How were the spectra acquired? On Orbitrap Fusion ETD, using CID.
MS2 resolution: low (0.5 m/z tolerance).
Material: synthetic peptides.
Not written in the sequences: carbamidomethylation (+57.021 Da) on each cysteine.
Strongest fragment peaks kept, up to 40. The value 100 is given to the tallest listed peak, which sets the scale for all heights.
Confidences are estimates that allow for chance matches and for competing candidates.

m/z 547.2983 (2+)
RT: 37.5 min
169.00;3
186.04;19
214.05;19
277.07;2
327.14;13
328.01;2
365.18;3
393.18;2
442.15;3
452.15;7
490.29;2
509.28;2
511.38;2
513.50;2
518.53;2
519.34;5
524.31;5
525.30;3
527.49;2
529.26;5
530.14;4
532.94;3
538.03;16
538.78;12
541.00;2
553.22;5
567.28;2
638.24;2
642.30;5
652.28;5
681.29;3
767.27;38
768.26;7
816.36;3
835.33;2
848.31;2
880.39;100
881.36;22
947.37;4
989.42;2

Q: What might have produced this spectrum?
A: NVIDVTSFAK [99%]

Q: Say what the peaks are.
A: 186.04 is a2, 214.05 is b2, 327.14 is b3, 365.18 is y3, 442.15 is b4, 452.15 is y4, 490.29 is y9²⁺, 524.31 is b5-NH3, 525.30 is b5-NH3 M+1, 538.03 is precursor-H2O²⁺, 553.22 is y5, 642.30 is b6, 652.28 is y6, 767.27 is y7, 768.26 is y7 M+1, 880.39 is y8, 881.36 is y8 M+1, 947.37 is b9

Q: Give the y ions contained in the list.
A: y3, y4, y5, y6, y7, y8 and y9.

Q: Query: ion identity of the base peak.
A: m/z: 880.39 | Ion: y8 | Description: the last 8 residues (IDVTSFAK), charge 1+